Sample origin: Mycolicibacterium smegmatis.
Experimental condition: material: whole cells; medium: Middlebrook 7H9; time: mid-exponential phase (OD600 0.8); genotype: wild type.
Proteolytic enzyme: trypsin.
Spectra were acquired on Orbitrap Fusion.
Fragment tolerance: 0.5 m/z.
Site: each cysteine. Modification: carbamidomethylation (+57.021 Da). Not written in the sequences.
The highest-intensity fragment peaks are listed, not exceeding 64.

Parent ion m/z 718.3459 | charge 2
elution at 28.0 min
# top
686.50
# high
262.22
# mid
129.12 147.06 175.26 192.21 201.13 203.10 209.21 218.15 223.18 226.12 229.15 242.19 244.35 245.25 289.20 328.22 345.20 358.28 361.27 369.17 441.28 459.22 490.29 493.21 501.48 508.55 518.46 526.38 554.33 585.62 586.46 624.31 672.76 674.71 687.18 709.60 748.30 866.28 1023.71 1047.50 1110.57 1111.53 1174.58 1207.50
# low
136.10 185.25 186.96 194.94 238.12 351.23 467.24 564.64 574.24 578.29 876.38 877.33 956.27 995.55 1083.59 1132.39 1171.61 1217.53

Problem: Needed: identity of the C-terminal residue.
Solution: R (arginine).

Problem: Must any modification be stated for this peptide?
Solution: Yes, it has oxidation on M1.

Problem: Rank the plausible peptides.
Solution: M[Oxidation]RGVVEIEEDSR
Reliability: near certain, 99%
Alternatives: none close

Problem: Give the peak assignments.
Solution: 175.26 (y1), 262.22 (y2), 748.30 (y6), 877.33 (y7), 361.27 (b3), 1174.58 (b10), 244.35 (y2-18), 709.60 (precursor-18^2+)

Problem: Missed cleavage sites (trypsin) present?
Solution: missed=1; after R2.

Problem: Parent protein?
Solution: DNA gyrase subunit A (gyrA, P48354), residues 254 to 265.

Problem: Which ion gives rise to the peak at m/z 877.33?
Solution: m/z: 877.33 | Ion: y7 | Description: the last 7 residues (EIEEDSR), charge 1+

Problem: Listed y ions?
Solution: y1, y2, y6 and y7.